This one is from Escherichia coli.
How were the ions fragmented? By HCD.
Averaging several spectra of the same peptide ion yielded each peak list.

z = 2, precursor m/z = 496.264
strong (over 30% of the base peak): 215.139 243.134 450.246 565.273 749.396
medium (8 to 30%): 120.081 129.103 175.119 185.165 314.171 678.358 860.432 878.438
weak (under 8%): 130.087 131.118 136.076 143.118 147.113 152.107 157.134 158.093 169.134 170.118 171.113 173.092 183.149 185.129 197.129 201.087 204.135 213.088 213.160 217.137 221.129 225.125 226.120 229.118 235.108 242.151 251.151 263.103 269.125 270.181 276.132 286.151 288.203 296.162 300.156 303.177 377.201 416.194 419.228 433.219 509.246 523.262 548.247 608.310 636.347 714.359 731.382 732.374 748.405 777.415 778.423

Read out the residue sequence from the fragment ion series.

With a charge of 2+, the precursor at m/z 496.264 amounts to 990.513 Da as a neutral molecule.

y-ion ladder, read starting at the C-terminus, from H2O plus a proton (19.018):
y1 175.119: +156.101 = R
y2 303.177: +128.058 = Q
y3 450.246: +147.069 = F
y4 565.273: +115.027 = D
y5 678.358: +113.085 = L/I
y6 749.396: +71.038 = A
y7 878.438: +129.042 = E
The gap from the last y ion to the whole peptide (MH+) is 113.08, which corresponds to L/I

From the N-terminus, the b series, with one proton (1.007) as its origin:
b2 243.134: +242.127 = a gap, perhaps E + L/I, or K + N
b3 314.171: +71.037 = A

The peptide LEALDFQR is the match, with a theoretical mass of 990.513 Da. Caveat: nothing in these steps tells L from I.

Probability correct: 99%
Fragment ions: 120.081 -> imm. F; 157.134 -> int. AL-CO; 158.093 -> y(1)-NH3; 173.092 -> int. EA-CO; 175.119 -> y(1); 185.129 -> int. AL; 201.087 -> int. EA; 215.139 -> a(2); 225.125 -> b(2)-H2O; 229.118 -> int. LD; 235.108 -> int. DF-CO; 243.134 -> b(2); 263.103 -> int. DF; 276.132 -> int. FQ; 286.151 -> y(2)-NH3; 296.162 -> b(3)-H2O; 300.156 -> int. ALD; 303.177 -> y(2); 314.171 -> b(3); 433.219 -> y(3)-NH3; 450.246 -> y(3); 548.247 -> y(4)-NH3; 565.273 -> y(4); 678.358 -> y(5); 731.382 -> y(6)-H2O; 732.374 -> y(6)-NH3; 749.396 -> y(6); 860.432 -> y(7)-H2O; 878.438 -> y(7)